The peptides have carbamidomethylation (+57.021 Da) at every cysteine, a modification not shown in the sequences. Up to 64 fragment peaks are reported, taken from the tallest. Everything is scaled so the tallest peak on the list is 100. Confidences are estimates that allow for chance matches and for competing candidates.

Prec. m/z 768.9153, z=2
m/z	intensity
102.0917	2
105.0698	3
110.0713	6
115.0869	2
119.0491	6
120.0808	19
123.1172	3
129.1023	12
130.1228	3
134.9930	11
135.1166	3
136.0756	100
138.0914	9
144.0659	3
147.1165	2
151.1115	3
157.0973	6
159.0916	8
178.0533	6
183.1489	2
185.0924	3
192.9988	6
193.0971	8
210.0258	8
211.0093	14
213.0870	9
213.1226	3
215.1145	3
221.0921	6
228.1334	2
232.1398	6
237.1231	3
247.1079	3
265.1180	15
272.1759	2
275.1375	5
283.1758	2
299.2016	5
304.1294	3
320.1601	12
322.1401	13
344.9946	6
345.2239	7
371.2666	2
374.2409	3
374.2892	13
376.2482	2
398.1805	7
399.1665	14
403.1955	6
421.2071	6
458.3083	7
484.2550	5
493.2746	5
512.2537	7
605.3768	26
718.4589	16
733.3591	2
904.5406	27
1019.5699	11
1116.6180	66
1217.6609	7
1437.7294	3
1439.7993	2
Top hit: VGYTPDWIFLLRG
Assignment confidence: 99%
Close rivals: nothing close
Molecular formula: C75H109N17O18
Explained intensity: 72%
Protein match: Clathrin heavy chain 2 (CLTCL1, P53675)
Position in protein: 508-520
Observed mass: 1535.816 Da
Residues the ladder does not order: V1-G2, R12-G13
Peak annotations:
102.0917	2	none
105.0698	3	none
110.0713	6	none
115.0869	2	none
119.0491	6	none
120.0808	19	Imm-F
123.1172	3	none
129.1023	12	a2
130.1228	3	none
134.9930	11	none
135.1166	3	none
136.0756	100	Imm-Y
138.0914	9	none
144.0659	3	none
147.1165	2	none
151.1115	3	none
157.0973	6	b2
159.0916	8	Imm-W
178.0533	6	none
183.1489	2	none
185.0924	3	PD-CO internal
192.9988	6	none
193.0971	8	GY-CO internal
210.0258	8	none
211.0093	14	none
213.0870	9	PD internal
213.1226	3	none
215.1145	3	y2-NH3
221.0921	6	GY internal
228.1334	2	none
232.1398	6	y2
237.1231	3	YT-CO internal
247.1079	3	YT-H2O internal
265.1180	15	YT internal
272.1759	2	none
275.1375	5	none
283.1758	2	none
299.2016	5	none
304.1294	3	GYT-H2O internal
320.1601	12	b3
322.1401	13	GYT internal
344.9946	6	none
345.2239	7	y3
371.2666	2	none
374.2409	3	IFL internal
374.2892	13	none
376.2482	2	none
398.1805	7	none
399.1665	14	PDW internal
403.1955	6	b4-H2O
421.2071	6	b4
458.3083	7	y4
484.2550	5	none
493.2746	5	none
512.2537	7	none
605.3768	26	y5
718.4589	16	y6
733.3591	2	none
904.5406	27	y7
1019.5699	11	y8
1116.6180	66	y9
1217.6609	7	y10
1437.7294	3	none
1439.7993	2	none

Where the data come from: Sample: Homo sapiens. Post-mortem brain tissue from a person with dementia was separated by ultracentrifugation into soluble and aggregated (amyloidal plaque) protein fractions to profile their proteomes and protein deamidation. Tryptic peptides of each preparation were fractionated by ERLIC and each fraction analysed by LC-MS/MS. Conditions of this sample: run type: fraction series; material: post-mortem brain tissue; clinical group: dementia; fraction: ERLIC fraction 01. Ions fragmented via HCD.